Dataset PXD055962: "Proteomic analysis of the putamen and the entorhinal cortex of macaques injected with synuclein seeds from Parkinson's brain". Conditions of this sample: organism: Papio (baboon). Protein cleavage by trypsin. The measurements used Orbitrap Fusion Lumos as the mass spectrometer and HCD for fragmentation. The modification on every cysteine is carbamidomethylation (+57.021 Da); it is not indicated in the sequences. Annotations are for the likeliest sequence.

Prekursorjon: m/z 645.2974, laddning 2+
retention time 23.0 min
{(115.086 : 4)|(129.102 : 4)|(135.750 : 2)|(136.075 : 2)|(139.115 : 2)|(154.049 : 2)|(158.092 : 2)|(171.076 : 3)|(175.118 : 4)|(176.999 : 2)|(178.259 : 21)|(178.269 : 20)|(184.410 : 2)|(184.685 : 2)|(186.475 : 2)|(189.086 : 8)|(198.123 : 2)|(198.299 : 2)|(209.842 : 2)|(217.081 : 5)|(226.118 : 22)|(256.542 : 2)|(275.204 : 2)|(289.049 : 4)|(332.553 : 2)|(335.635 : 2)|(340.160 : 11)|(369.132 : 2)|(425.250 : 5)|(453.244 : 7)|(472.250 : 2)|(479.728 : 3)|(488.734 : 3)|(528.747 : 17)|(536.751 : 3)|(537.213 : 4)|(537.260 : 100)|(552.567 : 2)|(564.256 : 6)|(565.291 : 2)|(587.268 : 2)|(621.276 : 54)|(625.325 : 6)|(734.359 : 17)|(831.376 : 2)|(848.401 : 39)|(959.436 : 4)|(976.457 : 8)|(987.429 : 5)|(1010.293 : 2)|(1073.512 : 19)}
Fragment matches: y1 +R 175.118; y5 564.256; y6 +G 621.276; y7 +L 734.359; y8 +N 848.401; y9 +Q 976.457; y9²⁺ 488.734; y10 +P 1073.512; y10²⁺ 537.260; b2 +SE 217.081; y1-NH3 158.092; y8-NH3 831.376; y9-NH3 959.436; y9-H2O²⁺ 479.728; y10-NH3²⁺ 528.747; a2 189.086; internal PQ-CO 198.123; internal PQ 226.118; internal PQN 340.160; internal PQNL 453.244
What it could be:
- SEPQNLGGTACR (secure)
PTMs: only the fixed ones
Monoisotopic mass: 1288.5830 Da
Neutral mass: 1288.580 Da